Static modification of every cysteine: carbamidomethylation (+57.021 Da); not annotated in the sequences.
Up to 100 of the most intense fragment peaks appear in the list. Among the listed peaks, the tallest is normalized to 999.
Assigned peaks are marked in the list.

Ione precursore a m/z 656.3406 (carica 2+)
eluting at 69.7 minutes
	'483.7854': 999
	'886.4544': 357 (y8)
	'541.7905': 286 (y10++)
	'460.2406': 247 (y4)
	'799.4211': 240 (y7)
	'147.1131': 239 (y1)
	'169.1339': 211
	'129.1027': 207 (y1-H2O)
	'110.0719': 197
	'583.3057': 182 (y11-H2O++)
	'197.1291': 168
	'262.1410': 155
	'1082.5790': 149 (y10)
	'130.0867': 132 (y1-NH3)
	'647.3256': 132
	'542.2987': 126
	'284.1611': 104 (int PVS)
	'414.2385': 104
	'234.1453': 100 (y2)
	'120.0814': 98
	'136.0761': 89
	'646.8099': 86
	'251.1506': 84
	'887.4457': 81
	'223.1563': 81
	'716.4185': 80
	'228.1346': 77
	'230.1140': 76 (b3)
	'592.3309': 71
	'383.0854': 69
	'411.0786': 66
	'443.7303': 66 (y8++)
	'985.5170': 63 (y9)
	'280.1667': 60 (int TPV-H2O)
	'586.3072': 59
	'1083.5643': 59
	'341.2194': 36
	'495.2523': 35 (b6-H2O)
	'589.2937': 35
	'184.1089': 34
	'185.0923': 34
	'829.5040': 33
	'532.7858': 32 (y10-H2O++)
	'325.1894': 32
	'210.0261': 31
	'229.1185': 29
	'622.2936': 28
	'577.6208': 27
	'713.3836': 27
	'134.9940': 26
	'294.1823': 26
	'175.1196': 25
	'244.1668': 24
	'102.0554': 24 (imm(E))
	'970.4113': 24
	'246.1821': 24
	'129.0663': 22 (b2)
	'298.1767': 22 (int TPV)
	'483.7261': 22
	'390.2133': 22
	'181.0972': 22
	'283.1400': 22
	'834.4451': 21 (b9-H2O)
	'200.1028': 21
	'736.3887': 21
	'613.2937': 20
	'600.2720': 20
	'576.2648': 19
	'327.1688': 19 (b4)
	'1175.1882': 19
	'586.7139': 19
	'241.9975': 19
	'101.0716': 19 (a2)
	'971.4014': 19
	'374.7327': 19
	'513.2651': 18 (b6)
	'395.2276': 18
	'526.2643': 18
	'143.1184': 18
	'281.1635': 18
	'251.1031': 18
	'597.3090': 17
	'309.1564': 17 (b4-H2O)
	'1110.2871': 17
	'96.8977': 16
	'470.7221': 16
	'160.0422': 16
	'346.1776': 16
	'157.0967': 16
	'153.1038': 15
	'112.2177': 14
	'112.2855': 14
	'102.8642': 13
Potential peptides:
- GATPVSPIEPESK (prob. 90%)
Mods: none | Chemical formula: C57H94N14O21 | Theoretical neutral mass: 1310.6718 Da | Cleavages seen: 8 of 12 | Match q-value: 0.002 | Protein match: Myb-binding protein 1A (Mybbp1a, Q7TPV4) | Organism: Mus musculus | Order not shown by the fragments: G1-A2, P7-E9, P10-E11

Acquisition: Organism(s): Mus musculus. Experimental condition: material: primary hepatocytes; genotype: liver-specific Cluh knockout. Proteolysis was carried out with trypsin. The instrument was Q Exactive, and the fragmentation method was HCD.